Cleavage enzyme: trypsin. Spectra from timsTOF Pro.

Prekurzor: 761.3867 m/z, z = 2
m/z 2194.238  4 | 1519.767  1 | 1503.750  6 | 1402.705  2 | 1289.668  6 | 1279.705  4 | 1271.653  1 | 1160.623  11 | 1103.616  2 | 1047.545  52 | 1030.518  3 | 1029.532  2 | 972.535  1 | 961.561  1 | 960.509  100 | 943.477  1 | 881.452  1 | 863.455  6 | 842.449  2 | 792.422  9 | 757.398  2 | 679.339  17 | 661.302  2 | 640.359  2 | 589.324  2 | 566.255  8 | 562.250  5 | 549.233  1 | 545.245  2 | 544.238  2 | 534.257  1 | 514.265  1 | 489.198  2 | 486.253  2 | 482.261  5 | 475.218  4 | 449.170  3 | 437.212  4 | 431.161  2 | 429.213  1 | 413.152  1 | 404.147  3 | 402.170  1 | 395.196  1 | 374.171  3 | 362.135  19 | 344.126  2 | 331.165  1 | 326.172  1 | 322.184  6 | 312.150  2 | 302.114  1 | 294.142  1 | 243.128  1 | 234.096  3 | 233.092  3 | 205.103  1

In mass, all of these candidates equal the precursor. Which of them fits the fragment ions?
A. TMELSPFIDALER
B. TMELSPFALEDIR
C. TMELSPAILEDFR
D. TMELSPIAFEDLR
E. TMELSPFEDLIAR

Answer: C
The number of matched b and y ions is 9 for A, 9 for B, 14 for C, 10 for D and 9 for E.

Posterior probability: 0.99
Peak identities: 322.18 (y2), 437.21 (y3), 566.26 (y4), 679.34 (y5), 792.42 (y6), 863.46 (y7), 960.51 (y8), 1047.55 (y9), 1160.62 (y10), 1289.67 (y11), 233.09 (b2), 362.14 (b3), 475.22 (b4), 562.25 (b5), 549.23 (y4-NH3), 943.48 (y8-NH3), 1029.53 (y9-H2O), 1030.52 (y9-NH3), 1271.65 (y11-H2O), 1402.71 (y12-H2O), 344.13 (b3-H2O), 544.24 (b5-H2O), 205.10 (a2), 534.26 (a5), 374.17 (int. MEL)